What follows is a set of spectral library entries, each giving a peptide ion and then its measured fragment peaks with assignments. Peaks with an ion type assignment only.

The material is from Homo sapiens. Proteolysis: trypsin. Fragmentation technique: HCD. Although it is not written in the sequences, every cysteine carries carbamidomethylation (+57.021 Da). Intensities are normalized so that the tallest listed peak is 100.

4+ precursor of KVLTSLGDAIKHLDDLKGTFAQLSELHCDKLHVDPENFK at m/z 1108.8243
-----
129.102 / 45 y1-H2O
213.160 / 6 internal VL
228.171 / 10 b2
294.181 / 10 y2
313.261 / 4 a3
323.244 / 8 b3-H2O
341.145 / 5 internal PEN
341.254 / 16 b3
408.224 / 11 y3
442.302 / 5 b4
488.214 / 5 internal PENF
511.323 / 5 b5-H2O
614.424 / 6 a6
617.289 / 5 y5-NH3
623.368 / 5 b12-H2O^2
634.319 / 100 y5
642.419 / 12 b6
749.342 / 12 y6
803.939 / 10 b15^2
814.465 / 8 b8
819.887 / 15 y13^2
848.410 / 6 y7
860.485 / 8 b16^2
924.529 / 6 b17^2
985.479 / 12 y8
1041.013 / 7 y17^2
1145.572 / 7 y29^3
1176.641 / 6 b22^2
1226.630 / 9 y10
1264.290 / 8 y33^3
1264.629 / 24 y21^2
1293.121 / 11 y22^2
1341.677 / 6 y11
1402.376 / 9 y37^3
1462.706 / 6 y25-NH3^2
1501.703 / 7 y12
1528.729 / 9 y26^2
1585.281 / 5 y27^2
1606.861 / 6 b15
-----
ID confidence: 99%